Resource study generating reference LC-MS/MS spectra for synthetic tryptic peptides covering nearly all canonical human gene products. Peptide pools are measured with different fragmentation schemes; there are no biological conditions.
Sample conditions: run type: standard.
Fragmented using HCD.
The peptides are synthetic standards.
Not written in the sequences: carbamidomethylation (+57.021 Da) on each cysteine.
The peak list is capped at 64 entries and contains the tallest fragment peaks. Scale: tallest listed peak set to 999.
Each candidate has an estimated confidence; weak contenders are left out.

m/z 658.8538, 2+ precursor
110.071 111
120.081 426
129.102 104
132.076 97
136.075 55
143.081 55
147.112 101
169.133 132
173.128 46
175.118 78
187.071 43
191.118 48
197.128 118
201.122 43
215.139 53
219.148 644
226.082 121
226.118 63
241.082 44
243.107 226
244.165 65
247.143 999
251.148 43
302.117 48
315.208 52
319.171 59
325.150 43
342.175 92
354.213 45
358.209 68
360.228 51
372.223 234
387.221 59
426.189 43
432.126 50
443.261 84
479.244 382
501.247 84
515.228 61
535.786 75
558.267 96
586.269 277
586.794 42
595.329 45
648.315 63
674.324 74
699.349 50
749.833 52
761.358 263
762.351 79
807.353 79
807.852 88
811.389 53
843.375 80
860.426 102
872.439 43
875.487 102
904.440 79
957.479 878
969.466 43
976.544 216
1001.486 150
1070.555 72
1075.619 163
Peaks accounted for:
147.112,y1
372.223,y3
443.261,y4
674.324,y6
761.358,y7
860.426,y8
957.479,y9
479.244,y9 2+
1070.555,y10
535.786,y10 2+
247.143,b2
360.228,b3
129.102,y1-H2O
354.213,y3-H2O
219.148,a2
143.081,int. AA
169.133,int. PV-CO
197.128,int. PV
226.118,int. PQ
515.228,int. PVSCA
120.081,imm(F)
Likeliest peptide: FVIPVSCAAPQK
Certainty: 99%
Monoisotopic mass: 1315.6958 Da; Mass error: -2.1 ppm; Backbone bonds with an ion: 8 of 11; Residues the ladder does not order: F1-V2, C7-A8, P10-Q11